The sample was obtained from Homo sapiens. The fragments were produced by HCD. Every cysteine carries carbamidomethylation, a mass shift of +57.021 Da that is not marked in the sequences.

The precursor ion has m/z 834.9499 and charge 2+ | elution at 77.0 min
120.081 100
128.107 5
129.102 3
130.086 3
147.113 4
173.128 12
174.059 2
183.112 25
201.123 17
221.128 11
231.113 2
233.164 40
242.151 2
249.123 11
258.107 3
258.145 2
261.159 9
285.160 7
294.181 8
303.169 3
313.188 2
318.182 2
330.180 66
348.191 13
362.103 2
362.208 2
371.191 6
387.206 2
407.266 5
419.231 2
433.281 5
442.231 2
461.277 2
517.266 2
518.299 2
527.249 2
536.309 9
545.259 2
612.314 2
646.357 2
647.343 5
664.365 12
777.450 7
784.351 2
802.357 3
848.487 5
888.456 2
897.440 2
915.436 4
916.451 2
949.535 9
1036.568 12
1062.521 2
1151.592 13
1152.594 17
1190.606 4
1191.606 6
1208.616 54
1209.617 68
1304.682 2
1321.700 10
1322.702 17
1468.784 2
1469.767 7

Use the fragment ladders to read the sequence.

For precursor m/z 834.9499 and charge 2+: neutral mass 1667.885 Da.

Stepping through the y ions from the C-terminus, beginning from water plus a proton (19.018):
y1 147.113: +128.095 = K
y2 294.181: +147.068 = F
y3 407.266: +113.085 = L/I
y4 536.309: +129.043 = E
y5 664.365: +128.056 = Q
y6 777.450: +113.085 = L/I
y7 848.487: +71.037 = A
y8 949.535: +101.048 = T
y9 1036.568: +87.033 = S
y10 1151.592: +115.024 = maybe D
y11 1208.616: +57.024 = G
y12 1321.700: +113.084 = L/I
MH+ minus the last y ion: 347.19 = a gap of unknown composition

b-ion series, N-terminus onward, starting at 1.007 (a proton):
b2 201.123: +200.116 = a gap that fits L/I + S, or T + V (order open)
b3 348.191: +147.068 = F
b4 461.277: +113.086 = L/I
b5 518.299: +57.022 = G

Together the steps give (200.116 Da)FLG(115.024 Da)STALQELFK, with each open stretch written as its mass. Any L could be I.

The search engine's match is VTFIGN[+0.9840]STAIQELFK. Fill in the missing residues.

VT accounts for the 200.116 gap (calc. 200.116).
N[+0.9840] accounts for the 115.024 gap (calc. 115.027).
The peptide's calculated mass is 1667.877 Da.

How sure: confident, 99%
Peak annotations:
- 120.081: immonium F
- 129.102: y1-H2O
- 130.086: y1-NH3
- 147.113: y1
- 173.128: a2
- 183.112: b2-H2O
- 201.123: b2
- 221.128: internal-TF-CO
- 231.113: internal-TF-H2O
- 233.164: internal-FI-CO
- 242.151: internal-IQ
- 249.123: internal-TF
- 258.107: internal-QE
- 261.159: internal-FI
- 294.181: y2
- 313.188: internal-AIQ
- 318.182: internal-FIG
- 330.180: b3-H2O
- 348.191: b3
- 362.208: internal-TFI
- 371.191: internal-IQE
- 407.266: y3
- 419.231: internal-TFIG
- 433.281: a4
- 442.231: internal-AIQE
- 461.277: b4
- 518.299: b5
- 536.309: y4
- 646.357: y5-H2O
- 647.343: y5-NH3
- 664.365: y5
- 777.450: y6
- 848.487: y7
- 949.535: y8
- 1036.568: y9
- 1151.592: y10
- 1152.594: y10 M+1
- 1190.606: y11-H2O
- 1208.616: y11
- 1209.617: y11 M+1
- 1304.682: y12-NH3
- 1321.700: y12